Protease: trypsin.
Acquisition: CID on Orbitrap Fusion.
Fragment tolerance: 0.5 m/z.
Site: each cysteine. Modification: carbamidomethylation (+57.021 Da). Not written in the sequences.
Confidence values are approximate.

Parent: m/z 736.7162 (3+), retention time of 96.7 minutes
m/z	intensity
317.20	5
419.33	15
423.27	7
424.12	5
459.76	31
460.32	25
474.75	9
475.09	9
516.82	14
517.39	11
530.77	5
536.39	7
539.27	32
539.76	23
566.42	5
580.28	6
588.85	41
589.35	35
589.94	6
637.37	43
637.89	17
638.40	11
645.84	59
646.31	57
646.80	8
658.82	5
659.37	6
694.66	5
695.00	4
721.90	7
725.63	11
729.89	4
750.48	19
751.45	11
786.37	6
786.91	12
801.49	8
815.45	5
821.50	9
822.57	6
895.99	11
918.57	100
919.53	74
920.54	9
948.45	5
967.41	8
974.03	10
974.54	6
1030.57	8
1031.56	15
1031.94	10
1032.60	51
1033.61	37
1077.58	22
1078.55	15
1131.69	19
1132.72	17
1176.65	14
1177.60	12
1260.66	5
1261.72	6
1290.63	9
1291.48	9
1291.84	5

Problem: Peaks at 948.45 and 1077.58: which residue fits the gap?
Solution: Gap 129.13: glutamate (E), residue mass 129.04.

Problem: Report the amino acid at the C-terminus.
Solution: Lysine, K.

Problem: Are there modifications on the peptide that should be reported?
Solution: The answer is no.

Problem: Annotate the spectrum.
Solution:
423.27  y3
536.39  y4
637.37  y5
750.48  y6
821.50  y7
918.57  y8
459.76  y8^2
1032.60  y9
516.82  y9^2
1131.69  y10
566.42  y10^2
1260.66  y11
419.33  b3
801.49  b7
948.45  b8
475.09  b8^2
1077.58  b9
539.27  b9^2
1176.65  b10
588.85  b10^2
1290.63  b11
645.84  b11^2
694.66  b12^2
729.89  b13^2
786.37  b14^2
967.41  b17^2
1031.56  b18^2
659.37  a6
751.45  y6 isotope
822.57  y7 isotope
919.53  y8 isotope
1033.61  y9 isotope
1078.55  b9 isotope
1177.60  b10 isotope
1291.48  b11 isotope

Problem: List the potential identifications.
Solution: YVRPGNNFEVNPAITLFEK, 0.99

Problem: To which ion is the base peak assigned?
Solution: Peak at m/z 918.57, assigned y8: the last 8 residues (PAITLFEK), charge 1+.

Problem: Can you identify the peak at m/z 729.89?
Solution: m/z 729.89 is labelled b13^2, which refers to the first 13 residues (YVRPGNNFEVNPA), charge 2+.

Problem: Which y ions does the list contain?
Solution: y3, y4, y5, y6, y7, y8, y9, y10 and y11.